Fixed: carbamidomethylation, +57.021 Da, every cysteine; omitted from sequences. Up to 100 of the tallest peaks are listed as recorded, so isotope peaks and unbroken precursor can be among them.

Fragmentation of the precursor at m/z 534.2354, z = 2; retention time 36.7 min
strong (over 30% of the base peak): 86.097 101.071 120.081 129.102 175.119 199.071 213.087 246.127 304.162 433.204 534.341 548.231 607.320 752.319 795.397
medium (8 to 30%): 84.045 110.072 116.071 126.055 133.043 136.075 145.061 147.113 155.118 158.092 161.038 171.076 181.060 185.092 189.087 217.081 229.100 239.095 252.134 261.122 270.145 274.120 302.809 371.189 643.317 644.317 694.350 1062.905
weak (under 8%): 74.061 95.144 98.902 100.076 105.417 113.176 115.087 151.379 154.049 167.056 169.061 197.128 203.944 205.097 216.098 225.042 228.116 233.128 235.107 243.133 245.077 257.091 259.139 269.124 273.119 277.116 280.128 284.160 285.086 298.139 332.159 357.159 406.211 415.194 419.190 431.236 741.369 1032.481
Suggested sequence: ESVGFDEER, very high
Modified residues: none
Molecular formula: C44H66N12O19
Calculated monoisotopic mass: 1066.4567 Da
Precursor error: -0.4 ppm
Explained intensity: 34%
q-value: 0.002
From protein: [NU+] prion formation protein 1 (NEW1, Q08972)
Organism: Saccharomyces cerevisiae
Measured neutral mass: 1066.456 Da
Explained peaks: 84.05 imm E-H2O, 120.08 imm F, 158.09 y1-NH3+, 175.12 y1+, 189.09 a2+, 199.07 b2-H2O+, 217.08 b2+, 298.14 b3-H2O+, 304.16 y2+, 415.19 y3-H2O+, 419.19 internal-VGFD, 433.20 y3+, 548.23 y4+, 752.32 y6+

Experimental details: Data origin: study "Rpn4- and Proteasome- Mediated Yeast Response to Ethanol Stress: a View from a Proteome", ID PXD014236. The sample is from Saccharomyces cerevisiae. Experimental condition: medium: YPD. The protein sample was treated with trypsin for digestion. Instrument | Q Exactive HF.